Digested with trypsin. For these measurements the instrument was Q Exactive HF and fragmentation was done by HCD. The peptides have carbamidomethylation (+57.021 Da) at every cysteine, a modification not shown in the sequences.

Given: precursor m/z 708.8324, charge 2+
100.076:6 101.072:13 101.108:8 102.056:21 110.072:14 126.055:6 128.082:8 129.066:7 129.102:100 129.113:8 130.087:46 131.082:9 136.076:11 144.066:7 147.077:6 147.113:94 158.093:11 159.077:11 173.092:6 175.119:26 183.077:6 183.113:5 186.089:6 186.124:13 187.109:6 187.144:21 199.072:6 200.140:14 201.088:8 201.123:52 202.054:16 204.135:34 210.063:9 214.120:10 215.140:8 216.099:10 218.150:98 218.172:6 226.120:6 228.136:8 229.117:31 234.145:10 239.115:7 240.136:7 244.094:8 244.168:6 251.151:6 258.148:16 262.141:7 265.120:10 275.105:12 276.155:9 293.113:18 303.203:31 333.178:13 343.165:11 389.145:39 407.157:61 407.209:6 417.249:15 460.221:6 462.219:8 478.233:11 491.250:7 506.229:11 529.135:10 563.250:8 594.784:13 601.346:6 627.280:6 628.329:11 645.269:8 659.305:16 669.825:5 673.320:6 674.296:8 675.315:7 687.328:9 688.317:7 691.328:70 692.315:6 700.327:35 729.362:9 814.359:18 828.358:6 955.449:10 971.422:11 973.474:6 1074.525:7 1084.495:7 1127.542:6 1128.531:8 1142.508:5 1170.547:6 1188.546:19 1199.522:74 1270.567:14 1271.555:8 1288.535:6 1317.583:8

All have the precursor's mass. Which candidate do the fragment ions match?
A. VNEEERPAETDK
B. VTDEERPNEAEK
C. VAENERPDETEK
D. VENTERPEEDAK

Result: D, VENTERPEEDAK.

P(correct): 99%
Peak assignments:
101.11: imm(K)
102.06: imm(E)
129.10: y1-H2O+
129.11: imm(R)
130.09: y1-NH3+
147.11: y1+
200.14: y2-H2O+
201.12: a2+
218.15: y2+
229.12: b2+
333.18: y3+
343.17: b3+
462.22: y4+
478.23: b8++
594.78: y10++
659.31: y11++
688.32: y6+
700.33: parent-NH3++
729.36: b6+
955.45: b8+
973.47: y8+
1074.53: y9+
1084.50: b9+
1170.55: y10-H2O+
1188.55: y10+
1199.52: b10+
1270.57: b11+
1317.58: y11+